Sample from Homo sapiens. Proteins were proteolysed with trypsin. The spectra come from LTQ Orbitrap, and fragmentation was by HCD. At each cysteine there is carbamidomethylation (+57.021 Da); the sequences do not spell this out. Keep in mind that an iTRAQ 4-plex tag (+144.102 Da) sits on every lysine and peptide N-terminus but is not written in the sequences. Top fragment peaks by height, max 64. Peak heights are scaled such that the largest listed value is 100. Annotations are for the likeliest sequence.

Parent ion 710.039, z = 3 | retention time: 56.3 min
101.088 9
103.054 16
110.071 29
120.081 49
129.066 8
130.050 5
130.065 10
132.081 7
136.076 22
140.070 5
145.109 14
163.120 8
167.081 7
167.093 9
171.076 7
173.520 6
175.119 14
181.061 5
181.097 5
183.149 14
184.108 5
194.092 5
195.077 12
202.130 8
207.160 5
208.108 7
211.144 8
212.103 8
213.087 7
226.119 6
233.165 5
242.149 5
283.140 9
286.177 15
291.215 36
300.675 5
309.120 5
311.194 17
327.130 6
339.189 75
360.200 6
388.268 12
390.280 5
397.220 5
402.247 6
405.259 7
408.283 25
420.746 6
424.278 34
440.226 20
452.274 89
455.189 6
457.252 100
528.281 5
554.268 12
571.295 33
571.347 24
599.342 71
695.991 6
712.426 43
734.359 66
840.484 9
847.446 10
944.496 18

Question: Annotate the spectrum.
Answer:
457.25	y4+
452.27	b3+
339.19	b2+
599.34	b4+
734.36	y6+
120.08	F immonium
712.43	b5+
424.28	a3+
571.30	y5+
110.07	H immonium
571.35	a4+
136.08	Y immonium
440.23	y4-NH3+
944.50	y8+
311.19	a2+
145.11	tag ion
175.12	y1+
183.15	internal PI-CO
554.27	y5-NH3+
847.45	y7+
840.48	b6+
283.14	internal PGQ
212.10	internal NP
211.14	internal PI
202.13	b1+
226.12	internal QP
360.20	y3+
420.75	b6++
242.15	internal LQ
184.11	internal NP-CO

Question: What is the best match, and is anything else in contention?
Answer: GHLFLQTDQPIYNPGQR
Posterior probability: 99%

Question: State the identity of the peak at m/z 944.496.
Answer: m/z: 944.496 | Ion: y8+ | Description: the last 8 residues (PIYNPGQR), charge 1+

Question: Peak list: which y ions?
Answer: y1, y3, y4, y5, y6, y7 and y8.

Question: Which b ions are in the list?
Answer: b1, b2, b3, b4, b5 and b6.